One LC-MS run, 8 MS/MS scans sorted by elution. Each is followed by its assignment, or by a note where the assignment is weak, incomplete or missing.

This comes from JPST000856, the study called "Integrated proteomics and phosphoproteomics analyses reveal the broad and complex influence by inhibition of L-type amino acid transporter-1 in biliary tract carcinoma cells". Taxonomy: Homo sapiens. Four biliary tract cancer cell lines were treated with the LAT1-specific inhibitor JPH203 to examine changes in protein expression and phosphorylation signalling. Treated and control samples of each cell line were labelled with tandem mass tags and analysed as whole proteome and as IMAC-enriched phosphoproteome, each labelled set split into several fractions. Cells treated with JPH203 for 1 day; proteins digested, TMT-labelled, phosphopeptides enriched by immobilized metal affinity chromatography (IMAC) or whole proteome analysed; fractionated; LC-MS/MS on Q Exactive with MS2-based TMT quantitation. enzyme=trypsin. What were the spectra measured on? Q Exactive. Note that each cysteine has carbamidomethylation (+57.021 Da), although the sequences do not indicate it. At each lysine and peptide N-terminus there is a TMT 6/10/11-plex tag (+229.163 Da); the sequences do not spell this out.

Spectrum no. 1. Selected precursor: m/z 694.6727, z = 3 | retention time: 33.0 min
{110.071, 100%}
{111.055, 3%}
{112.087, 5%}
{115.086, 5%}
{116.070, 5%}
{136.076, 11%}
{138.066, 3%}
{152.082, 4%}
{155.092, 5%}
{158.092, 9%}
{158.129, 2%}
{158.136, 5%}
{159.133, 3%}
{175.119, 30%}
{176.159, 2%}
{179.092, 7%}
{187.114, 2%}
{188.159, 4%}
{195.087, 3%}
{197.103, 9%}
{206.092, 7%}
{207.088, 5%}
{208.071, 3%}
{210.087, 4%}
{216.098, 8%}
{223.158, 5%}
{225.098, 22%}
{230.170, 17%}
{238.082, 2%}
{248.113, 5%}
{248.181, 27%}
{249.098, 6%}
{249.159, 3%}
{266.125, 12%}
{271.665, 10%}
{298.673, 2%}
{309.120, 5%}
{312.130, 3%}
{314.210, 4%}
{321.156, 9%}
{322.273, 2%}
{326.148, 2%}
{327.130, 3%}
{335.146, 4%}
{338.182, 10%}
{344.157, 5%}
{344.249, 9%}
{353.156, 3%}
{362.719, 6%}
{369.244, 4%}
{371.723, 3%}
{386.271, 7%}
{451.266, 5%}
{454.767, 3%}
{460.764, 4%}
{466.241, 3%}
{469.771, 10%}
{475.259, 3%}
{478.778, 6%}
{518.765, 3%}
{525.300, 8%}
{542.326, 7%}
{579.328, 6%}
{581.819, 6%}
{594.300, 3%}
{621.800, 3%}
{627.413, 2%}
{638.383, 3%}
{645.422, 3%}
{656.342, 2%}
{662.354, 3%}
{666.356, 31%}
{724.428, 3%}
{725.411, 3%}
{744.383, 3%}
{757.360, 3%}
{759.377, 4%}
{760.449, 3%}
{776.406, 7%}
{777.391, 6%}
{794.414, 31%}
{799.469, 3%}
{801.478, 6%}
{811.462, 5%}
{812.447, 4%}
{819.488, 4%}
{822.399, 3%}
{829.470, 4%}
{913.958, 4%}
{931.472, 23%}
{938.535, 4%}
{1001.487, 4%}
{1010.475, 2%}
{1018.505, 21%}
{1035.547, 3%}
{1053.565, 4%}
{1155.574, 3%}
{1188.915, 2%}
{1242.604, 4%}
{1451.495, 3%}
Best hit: RSS[Phospho]LSSHSHQSQIYR
Match confidence: tentative, 60%
Lower-ranked matches: RS[Phospho]SLSSHSHQSQIYR - speculative, 35%
The fragments leave the site open.
Ion assignments for the first candidate:
175.119	y_1
338.182	y_2
451.266	y_3
579.328	y_4
666.356	y_5
794.414	y_6
931.472	y_7
466.241	y_7(2+)
1018.505	y_8
1155.574	y_9
1242.604	y_10
621.800	y_10(2+)
386.271	b_1
158.092	y_1-17
321.156	y_2-17
776.406	y_6-18
777.391	y_6-17
1001.487	y_8-17
542.326	b_3-98
271.665	b_3-98(2+)
822.399	b_5-18
371.723	b_5-98(2+)
829.470	b_6-98
1053.565	b_8-98
197.103	internal SH-28
207.088	internal SH-18
216.098	internal QS
225.098	internal SH
266.125	internal HQ
312.130	internal SSH
326.148	internal QSQ-18
335.146	internal SHQ-18
344.157	internal QSQ
353.156	internal SHQ
110.071	imm H
112.087	imm R-17
136.076	imm Y
230.170	intact tag

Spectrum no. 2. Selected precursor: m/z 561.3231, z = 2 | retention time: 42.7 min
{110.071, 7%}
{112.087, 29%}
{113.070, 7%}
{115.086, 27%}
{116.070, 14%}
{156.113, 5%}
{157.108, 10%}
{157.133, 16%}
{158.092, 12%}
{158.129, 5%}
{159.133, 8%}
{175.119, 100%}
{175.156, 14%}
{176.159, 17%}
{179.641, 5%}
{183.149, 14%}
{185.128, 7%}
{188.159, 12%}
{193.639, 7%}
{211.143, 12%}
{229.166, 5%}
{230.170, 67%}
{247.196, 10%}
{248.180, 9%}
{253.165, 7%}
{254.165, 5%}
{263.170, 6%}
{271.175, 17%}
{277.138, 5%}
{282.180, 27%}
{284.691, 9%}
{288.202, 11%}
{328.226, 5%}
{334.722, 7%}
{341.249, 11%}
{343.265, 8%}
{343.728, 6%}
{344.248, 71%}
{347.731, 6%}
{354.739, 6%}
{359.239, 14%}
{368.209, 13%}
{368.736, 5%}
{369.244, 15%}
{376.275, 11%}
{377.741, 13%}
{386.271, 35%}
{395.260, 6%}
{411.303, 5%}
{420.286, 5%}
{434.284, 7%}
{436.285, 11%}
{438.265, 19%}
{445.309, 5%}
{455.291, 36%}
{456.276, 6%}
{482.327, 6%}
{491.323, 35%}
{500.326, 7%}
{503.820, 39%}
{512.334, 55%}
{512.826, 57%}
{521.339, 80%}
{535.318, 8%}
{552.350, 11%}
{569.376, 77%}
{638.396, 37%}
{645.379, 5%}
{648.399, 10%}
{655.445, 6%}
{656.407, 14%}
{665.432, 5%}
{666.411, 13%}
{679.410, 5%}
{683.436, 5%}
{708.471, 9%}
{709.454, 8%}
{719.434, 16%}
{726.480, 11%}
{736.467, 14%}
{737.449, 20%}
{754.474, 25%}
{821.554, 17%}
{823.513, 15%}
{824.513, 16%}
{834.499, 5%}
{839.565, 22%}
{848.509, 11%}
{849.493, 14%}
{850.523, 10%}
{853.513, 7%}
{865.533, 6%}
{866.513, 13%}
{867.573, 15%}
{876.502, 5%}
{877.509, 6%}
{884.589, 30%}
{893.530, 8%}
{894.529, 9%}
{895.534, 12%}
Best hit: RS[Phospho]PALLR
Match confidence: tentative, 50%
Lower-ranked matches: RS[Phospho]LPALR - speculative, 30%
More than one peptide fits the precursor and some of the fragments.
Ion assignments for the first candidate:
175.119	y_1
288.202	y_2
569.376	y_5
386.271	b_1
157.108	y_1-18
158.092	y_1-17
271.175	y_2-17
638.396	y_6-98
455.291	b_2-98
552.350	b_3-98
736.467	b_5-98
368.736	b_5-98(2+)
512.334	p-98(2+)
282.180	internal PAL
112.087	imm R-17
230.170	intact tag

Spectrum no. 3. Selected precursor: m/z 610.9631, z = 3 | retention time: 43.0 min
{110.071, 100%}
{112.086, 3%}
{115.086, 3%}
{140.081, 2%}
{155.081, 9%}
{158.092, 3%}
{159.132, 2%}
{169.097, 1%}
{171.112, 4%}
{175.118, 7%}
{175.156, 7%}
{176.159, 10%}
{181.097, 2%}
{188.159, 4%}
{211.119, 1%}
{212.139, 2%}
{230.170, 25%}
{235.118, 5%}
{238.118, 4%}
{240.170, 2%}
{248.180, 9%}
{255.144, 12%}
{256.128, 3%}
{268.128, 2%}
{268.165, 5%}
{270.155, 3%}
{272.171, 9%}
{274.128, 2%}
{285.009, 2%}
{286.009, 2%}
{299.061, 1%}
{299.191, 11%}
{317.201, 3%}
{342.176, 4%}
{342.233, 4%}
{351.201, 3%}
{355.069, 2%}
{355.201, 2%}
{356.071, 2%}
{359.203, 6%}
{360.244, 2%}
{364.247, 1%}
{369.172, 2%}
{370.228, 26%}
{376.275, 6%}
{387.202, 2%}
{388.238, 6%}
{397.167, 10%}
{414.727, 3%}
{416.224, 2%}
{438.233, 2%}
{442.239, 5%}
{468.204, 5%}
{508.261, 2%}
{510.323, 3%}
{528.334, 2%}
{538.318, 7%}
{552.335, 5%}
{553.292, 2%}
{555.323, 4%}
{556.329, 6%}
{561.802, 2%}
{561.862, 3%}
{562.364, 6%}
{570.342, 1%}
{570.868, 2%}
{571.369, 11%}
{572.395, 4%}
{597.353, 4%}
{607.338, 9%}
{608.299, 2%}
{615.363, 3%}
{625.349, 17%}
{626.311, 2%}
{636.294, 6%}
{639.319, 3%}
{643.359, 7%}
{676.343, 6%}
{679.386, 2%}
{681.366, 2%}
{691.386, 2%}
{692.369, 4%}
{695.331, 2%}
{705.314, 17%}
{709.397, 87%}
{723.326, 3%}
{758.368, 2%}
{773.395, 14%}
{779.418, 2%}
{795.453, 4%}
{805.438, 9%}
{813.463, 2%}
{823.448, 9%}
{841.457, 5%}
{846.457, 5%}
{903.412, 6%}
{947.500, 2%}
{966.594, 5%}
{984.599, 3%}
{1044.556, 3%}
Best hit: S[Phospho]APASPTHPGLM[Oxidation]SPR
Match confidence: good, 95%
Theoretical neutral mass: 1829.8698 Da
Ion assignments:
175.118	y_1
272.171	y_2
359.203	y_3
676.343	y_6
773.395	y_7
387.202	y_7(2+)
397.167	b_1
468.204	b_2
636.294	b_4
723.326	b_5
158.092	y_1-17
255.144	y_2-17
342.176	y_3-17
442.239	y_4-64
555.323	y_5-64
709.397	y_7-64
355.201	y_7-64(2+)
846.457	y_8-64
947.500	y_9-64
1044.556	y_10-64
370.228	b_2-98
538.318	b_4-98
625.349	b_5-98
705.314	b_5-18
823.448	b_7-98
903.412	b_7-18
369.172	a_1
608.299	a_4
695.331	a_5
155.081	internal PG
169.097	internal AP
171.112	internal GL
235.118	internal HP
238.118	internal PAS-18
256.128	internal PAS
268.165	internal PGL
110.071	imm H
112.086	imm R-17
230.170	intact tag

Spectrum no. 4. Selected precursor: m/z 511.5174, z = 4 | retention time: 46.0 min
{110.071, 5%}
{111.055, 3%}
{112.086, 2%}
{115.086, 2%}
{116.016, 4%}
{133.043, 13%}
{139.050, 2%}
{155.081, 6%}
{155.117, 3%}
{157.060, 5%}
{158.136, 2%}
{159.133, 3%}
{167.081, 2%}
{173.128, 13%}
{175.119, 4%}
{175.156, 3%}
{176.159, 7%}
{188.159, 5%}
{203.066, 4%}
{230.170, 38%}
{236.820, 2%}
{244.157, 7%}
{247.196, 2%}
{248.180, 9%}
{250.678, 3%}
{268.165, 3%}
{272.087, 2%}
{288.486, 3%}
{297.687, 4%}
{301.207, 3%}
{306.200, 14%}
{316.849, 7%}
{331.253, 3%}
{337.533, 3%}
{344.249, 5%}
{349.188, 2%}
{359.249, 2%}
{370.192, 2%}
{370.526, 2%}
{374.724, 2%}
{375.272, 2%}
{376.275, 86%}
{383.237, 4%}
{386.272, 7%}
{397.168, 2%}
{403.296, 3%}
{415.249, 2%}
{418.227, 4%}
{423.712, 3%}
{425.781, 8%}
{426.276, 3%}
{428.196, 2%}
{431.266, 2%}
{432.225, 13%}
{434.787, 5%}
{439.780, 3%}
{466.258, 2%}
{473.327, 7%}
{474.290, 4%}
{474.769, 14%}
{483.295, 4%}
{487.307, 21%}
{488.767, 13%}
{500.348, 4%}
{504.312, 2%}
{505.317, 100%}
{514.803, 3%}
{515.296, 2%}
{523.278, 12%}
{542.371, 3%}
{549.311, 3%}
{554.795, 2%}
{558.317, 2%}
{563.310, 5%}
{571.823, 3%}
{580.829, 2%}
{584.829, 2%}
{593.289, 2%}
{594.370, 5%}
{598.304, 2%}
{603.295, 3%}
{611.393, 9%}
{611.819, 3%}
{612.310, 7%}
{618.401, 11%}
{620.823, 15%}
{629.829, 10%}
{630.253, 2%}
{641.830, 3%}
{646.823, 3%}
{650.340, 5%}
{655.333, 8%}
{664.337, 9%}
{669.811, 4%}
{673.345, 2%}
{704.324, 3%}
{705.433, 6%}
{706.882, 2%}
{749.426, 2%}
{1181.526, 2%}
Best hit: RRS[Phospho]PGLCSDSLEK
Match confidence: firm, 99%
Theoretical neutral mass: 2042.0386 Da
Ion assignments:
376.275	y_1
505.317	y_2
618.401	y_3
705.433	y_4
386.272	b_1
542.371	b_2
432.225	b_5(2+)
288.486	b_5(3+)
488.767	b_6(2+)
669.811	b_9(2+)
359.249	y_1-17
487.307	y_2-18
244.157	y_2-18(2+)
611.393	b_3-98
306.200	b_3-98(2+)
383.237	b_5-98(2+)
423.712	b_5-17(2+)
439.780	b_6-98(2+)
563.310	b_8-98(2+)
603.295	b_8-18(2+)
620.823	b_9-98(2+)
664.337	b_10-98(2+)
704.324	b_10-18(2+)
155.081	internal PG
203.066	internal SD
268.165	internal PGL
428.196	internal PGLC
630.253	internal PGLCSD
112.086	imm R-17
133.043	imm C(cam)
230.170	intact tag

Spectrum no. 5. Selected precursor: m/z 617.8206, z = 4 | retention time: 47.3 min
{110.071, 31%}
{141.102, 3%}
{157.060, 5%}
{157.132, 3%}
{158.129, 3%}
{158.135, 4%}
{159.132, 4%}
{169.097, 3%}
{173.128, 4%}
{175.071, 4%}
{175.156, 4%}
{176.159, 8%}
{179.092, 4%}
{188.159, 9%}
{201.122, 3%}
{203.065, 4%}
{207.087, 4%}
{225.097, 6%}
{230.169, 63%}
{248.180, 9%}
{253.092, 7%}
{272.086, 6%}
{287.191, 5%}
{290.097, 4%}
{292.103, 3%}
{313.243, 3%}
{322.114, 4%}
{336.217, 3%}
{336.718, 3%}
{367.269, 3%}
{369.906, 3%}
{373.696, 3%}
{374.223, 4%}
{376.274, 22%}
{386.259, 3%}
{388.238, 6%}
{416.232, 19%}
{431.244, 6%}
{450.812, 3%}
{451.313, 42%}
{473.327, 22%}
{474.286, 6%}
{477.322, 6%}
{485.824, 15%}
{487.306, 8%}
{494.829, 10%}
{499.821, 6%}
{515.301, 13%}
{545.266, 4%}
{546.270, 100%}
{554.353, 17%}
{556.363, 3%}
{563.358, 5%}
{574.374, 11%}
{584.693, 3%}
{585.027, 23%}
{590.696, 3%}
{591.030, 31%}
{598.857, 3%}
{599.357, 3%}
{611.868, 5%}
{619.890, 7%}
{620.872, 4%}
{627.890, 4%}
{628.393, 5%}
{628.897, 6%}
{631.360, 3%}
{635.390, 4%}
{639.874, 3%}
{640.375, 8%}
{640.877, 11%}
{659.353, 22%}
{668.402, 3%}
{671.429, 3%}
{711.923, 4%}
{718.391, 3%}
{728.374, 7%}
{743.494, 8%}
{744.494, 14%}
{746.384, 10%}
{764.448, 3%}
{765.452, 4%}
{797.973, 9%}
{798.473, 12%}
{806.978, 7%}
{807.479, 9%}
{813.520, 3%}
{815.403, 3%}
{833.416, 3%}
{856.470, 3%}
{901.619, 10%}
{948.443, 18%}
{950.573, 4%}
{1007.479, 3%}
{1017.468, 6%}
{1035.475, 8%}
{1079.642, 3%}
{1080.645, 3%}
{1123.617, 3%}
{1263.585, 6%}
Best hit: GSGDISSDSIDHS[Phospho]PAKK
Match confidence: firm, 99%
Theoretical neutral mass: 2467.2564 Da
Ion assignments:
376.274	y_1
367.269	y_2(2+)
901.619	y_4
451.313	y_4(2+)
287.191	b_1
374.223	b_2
431.244	b_3
546.270	b_4
659.353	b_5
746.384	b_6
833.416	b_7
948.443	b_8
1035.475	b_9
1263.585	b_11
485.824	y_5-98(2+)
554.353	y_6-98(2+)
611.868	y_7-98(2+)
668.402	y_8-98(2+)
711.923	y_9-98(2+)
856.470	y_12-98(2+)
728.374	b_6-18
815.403	b_7-18
1017.468	b_9-18
631.360	a_5
718.391	a_6
1007.479	a_9
141.102	internal PA-28
157.060	internal SS-18
169.097	internal PA
173.128	internal IS-28
175.071	internal SS
201.122	internal IS
203.065	internal SD
225.097	internal DH-28
253.092	internal DH
272.086	internal SSD-18
290.097	internal SSD
110.071	imm H
230.169	intact tag

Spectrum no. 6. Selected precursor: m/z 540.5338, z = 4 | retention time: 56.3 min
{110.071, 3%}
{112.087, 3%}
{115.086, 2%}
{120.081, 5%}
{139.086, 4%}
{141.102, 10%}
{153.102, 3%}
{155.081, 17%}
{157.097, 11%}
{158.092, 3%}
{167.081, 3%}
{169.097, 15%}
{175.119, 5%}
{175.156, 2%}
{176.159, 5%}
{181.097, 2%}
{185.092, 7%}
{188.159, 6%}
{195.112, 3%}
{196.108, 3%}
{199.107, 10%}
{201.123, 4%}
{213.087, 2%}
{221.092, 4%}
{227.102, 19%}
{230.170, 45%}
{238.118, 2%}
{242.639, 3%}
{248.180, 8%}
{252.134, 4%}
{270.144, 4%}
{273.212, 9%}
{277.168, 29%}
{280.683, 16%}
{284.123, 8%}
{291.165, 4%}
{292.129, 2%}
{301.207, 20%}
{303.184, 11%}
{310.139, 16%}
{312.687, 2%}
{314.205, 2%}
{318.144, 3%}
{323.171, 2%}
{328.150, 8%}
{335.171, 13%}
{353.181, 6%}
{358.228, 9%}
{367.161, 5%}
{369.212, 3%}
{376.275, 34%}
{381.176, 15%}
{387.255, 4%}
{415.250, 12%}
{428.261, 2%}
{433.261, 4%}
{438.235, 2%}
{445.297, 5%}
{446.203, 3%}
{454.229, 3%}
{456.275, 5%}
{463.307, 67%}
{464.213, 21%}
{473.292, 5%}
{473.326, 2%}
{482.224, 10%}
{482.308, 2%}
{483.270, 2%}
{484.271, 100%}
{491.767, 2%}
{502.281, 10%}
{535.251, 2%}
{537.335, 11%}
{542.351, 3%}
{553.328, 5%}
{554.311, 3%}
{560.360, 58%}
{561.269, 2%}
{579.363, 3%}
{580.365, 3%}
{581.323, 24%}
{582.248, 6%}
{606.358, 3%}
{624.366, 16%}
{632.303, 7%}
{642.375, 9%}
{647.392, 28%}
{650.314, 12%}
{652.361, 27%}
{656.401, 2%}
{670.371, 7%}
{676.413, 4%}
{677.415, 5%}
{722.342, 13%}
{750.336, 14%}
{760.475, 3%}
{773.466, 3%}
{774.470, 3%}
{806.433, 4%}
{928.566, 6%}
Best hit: AGGS[Phospho]PAPGPETPAISPSK
Match confidence: firm, 99%
Theoretical neutral mass: 2158.1077 Da
Ion assignments:
376.275	y_1
463.307	y_2
560.360	y_3
280.683	y_3(2+)
647.392	y_4
760.475	y_5
928.566	y_7
301.207	b_1
358.228	b_2
415.250	b_3
582.248	b_4
750.336	b_6
445.297	y_2-18
542.351	y_3-18
456.275	y_7-17(2+)
484.271	b_4-98
581.323	b_5-98
652.361	b_6-98
806.433	b_8-98
273.212	a_1
387.255	a_3
722.342	a_6
141.102	internal PA-28
155.081	internal PG
157.097	internal SP-28
167.081	internal SP-18
169.097	internal PA
181.097	internal TP-18
185.092	internal SP
199.107	internal TP
201.123	internal IS
227.102	internal PE
252.134	internal PGP
270.144	internal TPA
284.123	internal GPE
310.139	internal PET-18
323.171	internal PAPG
328.150	internal PET
369.212	internal PAIS
381.176	internal PGPE
482.224	internal PGPET
230.170	intact tag

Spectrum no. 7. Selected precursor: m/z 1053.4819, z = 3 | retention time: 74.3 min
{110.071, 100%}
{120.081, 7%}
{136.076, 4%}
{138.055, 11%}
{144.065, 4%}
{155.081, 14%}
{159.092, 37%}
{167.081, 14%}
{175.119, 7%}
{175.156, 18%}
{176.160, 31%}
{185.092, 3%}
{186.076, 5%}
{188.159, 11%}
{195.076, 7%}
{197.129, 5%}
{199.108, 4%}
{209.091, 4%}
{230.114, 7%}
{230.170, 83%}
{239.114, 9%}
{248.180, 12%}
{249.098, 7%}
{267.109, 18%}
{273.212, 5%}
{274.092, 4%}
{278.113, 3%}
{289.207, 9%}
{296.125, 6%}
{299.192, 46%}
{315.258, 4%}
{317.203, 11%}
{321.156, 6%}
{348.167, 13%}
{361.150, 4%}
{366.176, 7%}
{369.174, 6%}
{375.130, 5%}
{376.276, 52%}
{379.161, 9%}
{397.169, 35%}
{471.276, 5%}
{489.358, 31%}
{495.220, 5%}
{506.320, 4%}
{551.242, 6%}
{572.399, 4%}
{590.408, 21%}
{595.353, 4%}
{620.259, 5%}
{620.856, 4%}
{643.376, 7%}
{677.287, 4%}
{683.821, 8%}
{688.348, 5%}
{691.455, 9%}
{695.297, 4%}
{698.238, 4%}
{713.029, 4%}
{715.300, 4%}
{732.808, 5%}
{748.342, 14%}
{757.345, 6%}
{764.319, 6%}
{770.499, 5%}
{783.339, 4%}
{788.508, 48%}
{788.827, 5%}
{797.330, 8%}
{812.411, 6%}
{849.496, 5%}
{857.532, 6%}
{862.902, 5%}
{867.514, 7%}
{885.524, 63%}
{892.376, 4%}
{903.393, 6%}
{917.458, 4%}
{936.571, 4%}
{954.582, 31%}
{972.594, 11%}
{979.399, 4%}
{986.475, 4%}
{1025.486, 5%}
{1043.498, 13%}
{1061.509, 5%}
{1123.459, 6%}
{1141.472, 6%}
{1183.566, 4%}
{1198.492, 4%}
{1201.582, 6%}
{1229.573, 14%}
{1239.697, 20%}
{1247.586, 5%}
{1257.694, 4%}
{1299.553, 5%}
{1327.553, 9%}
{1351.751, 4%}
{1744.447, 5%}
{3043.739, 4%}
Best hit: S[Phospho]PGSGSQSSGWHEVEPGMPS[Phospho]PTTLK
Match confidence: firm, 98%
Theoretical neutral mass: 3157.4234 Da
Ion assignments:
376.276	y_1
489.358	y_2
590.408	y_3
691.455	y_4
788.508	y_5
397.169	b_1
551.242	b_3
695.297	b_5
1141.472	b_10
1327.553	b_11
732.808	b_12(2+)
797.330	b_13(2+)
572.399	y_3-18
770.499	y_5-18
857.532	y_6-98
954.582	y_7-98
1239.697	y_10-98
620.259	b_4-18
677.287	b_5-18
764.319	b_6-18
812.411	b_7-98
892.376	b_7-18
979.399	b_8-18
986.475	b_9-98
1043.498	b_10-98
1123.459	b_10-18
1229.573	b_11-98
683.821	b_12-98(2+)
748.342	b_13-98(2+)
369.174	a_1
1299.553	a_11
155.081	internal PG
199.108	internal PT
239.114	internal HE-28
249.098	internal HE-18
267.109	internal HE
348.167	internal HEV-18
366.176	internal HEV
495.220	internal HEVE
110.071	imm H
159.092	imm W
230.170	intact tag

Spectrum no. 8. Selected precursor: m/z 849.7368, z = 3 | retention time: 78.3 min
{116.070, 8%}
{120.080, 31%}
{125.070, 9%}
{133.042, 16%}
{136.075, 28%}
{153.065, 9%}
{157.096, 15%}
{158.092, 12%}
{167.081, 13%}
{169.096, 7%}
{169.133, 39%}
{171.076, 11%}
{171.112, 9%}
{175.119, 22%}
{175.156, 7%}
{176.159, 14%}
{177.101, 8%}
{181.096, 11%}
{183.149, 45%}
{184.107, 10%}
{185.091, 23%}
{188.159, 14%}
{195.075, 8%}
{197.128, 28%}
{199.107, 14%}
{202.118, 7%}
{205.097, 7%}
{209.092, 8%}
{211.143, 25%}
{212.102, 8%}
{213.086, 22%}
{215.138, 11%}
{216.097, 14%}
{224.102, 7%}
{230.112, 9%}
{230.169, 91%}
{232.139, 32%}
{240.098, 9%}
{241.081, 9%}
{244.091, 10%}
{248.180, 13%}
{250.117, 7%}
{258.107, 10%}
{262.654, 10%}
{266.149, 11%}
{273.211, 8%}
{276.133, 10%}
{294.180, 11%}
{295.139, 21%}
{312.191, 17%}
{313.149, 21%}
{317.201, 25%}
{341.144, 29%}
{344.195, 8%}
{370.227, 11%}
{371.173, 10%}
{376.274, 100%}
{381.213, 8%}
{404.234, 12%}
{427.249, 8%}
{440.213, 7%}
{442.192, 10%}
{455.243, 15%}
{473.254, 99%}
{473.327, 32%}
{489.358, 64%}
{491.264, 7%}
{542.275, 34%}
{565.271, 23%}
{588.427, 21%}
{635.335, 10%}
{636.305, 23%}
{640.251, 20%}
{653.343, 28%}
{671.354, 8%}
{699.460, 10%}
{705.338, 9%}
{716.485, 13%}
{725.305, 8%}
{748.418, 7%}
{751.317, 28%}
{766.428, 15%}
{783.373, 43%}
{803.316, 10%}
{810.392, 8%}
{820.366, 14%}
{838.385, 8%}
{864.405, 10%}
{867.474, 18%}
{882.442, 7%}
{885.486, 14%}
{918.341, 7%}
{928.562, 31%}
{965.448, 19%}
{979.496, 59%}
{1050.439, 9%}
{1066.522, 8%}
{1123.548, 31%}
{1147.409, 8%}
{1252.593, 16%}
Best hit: SSS[Phospho]PTLTPSQEGSPVFAGFEGR
Match confidence: good, 85%
Lower-ranked matches: SSSPT[Phospho]LTPSQEGSPVFAGFEGR - speculative, 10%
The fragments leave the site open.
Theoretical neutral mass: 2546.1893 Da
Ion assignments for the first candidate:
175.119	y_1
232.139	y_2
181.096	y_3(2+)
565.271	y_5
636.305	y_6
783.373	y_7
882.442	y_8
979.496	y_9
1066.522	y_10
1123.548	y_11
1252.593	y_12
317.201	b_1
404.234	b_2
158.092	y_1-17
473.254	b_3-98
671.354	b_5-98
751.317	b_5-18
864.405	b_6-18
885.486	b_7-98
965.448	b_7-18
276.133	internal FAG
294.180	internal PTL-18
295.139	internal PSQ-18
312.191	internal PTL
313.149	internal PSQ
344.195	internal PVF
442.192	internal PSQE
120.080	imm F
230.169	intact tag